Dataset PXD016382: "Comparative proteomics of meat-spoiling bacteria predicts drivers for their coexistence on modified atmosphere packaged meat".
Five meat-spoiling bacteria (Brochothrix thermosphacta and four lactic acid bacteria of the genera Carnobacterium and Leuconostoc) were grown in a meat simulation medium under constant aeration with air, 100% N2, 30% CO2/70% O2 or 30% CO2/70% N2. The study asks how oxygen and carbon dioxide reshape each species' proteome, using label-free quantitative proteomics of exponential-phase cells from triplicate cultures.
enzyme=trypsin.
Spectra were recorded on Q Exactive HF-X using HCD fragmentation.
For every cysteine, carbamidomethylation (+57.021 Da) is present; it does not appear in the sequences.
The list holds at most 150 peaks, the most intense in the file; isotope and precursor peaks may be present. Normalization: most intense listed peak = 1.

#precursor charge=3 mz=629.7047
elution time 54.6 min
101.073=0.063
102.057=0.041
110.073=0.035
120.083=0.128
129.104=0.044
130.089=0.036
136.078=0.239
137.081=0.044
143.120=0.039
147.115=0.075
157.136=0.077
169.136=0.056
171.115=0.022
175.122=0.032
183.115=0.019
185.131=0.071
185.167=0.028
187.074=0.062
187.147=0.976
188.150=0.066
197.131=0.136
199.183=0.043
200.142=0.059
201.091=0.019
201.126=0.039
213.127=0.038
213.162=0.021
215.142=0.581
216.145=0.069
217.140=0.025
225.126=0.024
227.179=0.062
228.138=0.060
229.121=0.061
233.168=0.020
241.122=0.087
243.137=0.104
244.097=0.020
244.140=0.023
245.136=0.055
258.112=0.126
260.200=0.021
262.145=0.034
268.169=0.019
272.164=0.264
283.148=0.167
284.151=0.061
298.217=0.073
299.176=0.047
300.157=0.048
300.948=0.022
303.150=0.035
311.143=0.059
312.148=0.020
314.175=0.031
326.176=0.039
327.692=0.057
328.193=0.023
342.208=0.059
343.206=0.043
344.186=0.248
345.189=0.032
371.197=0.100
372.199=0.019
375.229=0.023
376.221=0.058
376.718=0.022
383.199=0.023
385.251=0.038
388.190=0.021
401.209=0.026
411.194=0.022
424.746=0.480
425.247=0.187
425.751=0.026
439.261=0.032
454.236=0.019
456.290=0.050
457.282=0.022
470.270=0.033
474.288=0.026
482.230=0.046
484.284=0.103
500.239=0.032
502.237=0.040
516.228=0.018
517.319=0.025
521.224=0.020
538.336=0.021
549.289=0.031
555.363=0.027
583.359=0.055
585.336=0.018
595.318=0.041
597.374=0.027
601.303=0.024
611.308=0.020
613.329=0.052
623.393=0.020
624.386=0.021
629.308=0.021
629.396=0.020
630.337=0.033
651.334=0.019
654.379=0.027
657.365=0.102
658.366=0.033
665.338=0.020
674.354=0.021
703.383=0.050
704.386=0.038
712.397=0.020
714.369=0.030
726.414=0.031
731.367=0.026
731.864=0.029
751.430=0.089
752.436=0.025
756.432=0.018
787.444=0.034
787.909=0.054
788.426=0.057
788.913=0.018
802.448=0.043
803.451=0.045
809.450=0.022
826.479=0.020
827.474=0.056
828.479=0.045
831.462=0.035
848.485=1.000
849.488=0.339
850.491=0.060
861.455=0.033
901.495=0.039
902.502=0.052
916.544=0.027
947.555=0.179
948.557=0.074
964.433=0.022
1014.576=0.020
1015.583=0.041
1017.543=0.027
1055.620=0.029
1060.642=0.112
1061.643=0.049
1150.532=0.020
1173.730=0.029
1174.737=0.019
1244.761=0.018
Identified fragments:
  175.122 y1 +R
  517.319 y4 +QTL
  654.379 y5 +H
  327.692 y5²⁺
  751.430 y6 +P
  376.221 y6²⁺
  848.485 y7 +P
  424.746 y7²⁺
  947.555 y8 +V
  1060.642 y9 +L
  1173.730 y10 +L
  1244.761 y11 +A
  215.142 b2 +TL
  344.186 b3 +E
  714.369 b7
  831.462 y7-NH3
  197.131 b2-H2O
  326.176 b3-H2O
  439.261 b4-H2O
  809.450 b8-H2O
  187.147 a2
  143.120 internal-IG-CO
  157.136 internal-AL-CO
  171.115 internal-IG
  185.131 internal-AL
  185.167 internal-LV-CO
  187.074 internal-GE
  199.183 internal-LL-CO
  201.091 internal-EA
  213.162 internal-LV
  225.126 internal-LE-H2O
  227.179 internal-LL
  243.137 internal-LE
  258.112 internal-GEA
  298.217 internal-ALL
  314.175 internal-EAL
  371.197 internal-IGEA
  101.073 Imm-Q
  102.057 Imm-E
  110.073 Imm-H
  188.150 a2+i
  216.145 b2+i
  244.140 internal-LE+i
  328.193 y5²⁺+i
  345.189 b3+i
  372.199 internal-IGEA+i
  425.247 y7²⁺+i
  425.751 y7²⁺+2i
  752.436 y6+i
  849.488 y7+i
  850.491 y7+2i
  948.557 y8+i
  1061.643 y9+i
  1174.737 y10+i
Best hit: TLEIGEALLVPPHQTLR
Match probability: 99%
PTMs: none
Precursor mass error: +15.7 ppm
Intensity explained: 60%
Source protein: 16S rRNA (cytosine(967)-C(5))-methyltransferase (CNY62_11780, A0A1D2LEB1)
Location: 169-185
Taxon: Brochothrix thermosphacta
Residues the ladder does not order: T1-L2, I4-E6, Q14-L16